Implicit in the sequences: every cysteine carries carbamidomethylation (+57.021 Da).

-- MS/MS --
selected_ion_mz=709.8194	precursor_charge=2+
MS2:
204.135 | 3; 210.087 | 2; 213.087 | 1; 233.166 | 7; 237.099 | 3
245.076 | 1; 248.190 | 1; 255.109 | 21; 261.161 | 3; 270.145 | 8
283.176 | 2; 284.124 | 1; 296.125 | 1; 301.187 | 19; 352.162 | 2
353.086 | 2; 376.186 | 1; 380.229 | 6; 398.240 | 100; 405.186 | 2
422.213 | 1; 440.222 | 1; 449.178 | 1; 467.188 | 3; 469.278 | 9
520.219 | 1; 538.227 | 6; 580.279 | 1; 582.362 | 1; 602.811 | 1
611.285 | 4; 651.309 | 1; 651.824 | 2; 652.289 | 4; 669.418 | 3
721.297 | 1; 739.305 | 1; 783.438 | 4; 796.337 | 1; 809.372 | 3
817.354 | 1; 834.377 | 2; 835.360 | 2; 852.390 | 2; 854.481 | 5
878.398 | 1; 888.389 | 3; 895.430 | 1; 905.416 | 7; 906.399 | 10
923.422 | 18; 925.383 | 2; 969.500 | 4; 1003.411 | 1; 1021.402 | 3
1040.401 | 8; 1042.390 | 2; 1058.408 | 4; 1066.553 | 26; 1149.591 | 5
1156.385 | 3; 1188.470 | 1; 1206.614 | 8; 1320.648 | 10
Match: GGGT[Phospho]PDANSLAPPGK
Est. probability: 99%
Calculated mass: 1417.6239 Da | Mass error: +0.3 ppm | Matched intensity: 69% | Cleavages seen: 9 of 14 | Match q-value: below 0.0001 | Protein's organism: Homo sapiens | Measured neutral mass: 1417.624 Da | Stretches of unproven order: G1-T4, N8-S9, G14-K15
Fragment assignments: y2 204.135, y3 301.187, y4 398.240, y5 469.278, y6 582.362, y8 783.438, y9 854.481, y10 969.500, y11 1066.553, b4 353.086, b11 1021.402, y3-H2O 283.176, y4-H2O 380.229, y12-H3PO4 1149.591, y13-H3PO4 1206.614, b4-H3PO4 255.109, b5-H3PO4 352.162, b6-H3PO4 467.188, b7-H3PO4 538.227, b9-H3PO4 739.305, b10-H3PO4 852.390, b11-H3PO4 923.422, internal-PD 213.087, internal-PDA 284.124

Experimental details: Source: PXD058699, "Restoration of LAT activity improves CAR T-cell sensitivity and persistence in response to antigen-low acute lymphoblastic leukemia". The origin of the sample is Homo sapiens. For digestion, trypsin was used. The instrument in this experiment was Q Exactive HF-X. Charge deconvolution was applied to those fragments whose charge was readable.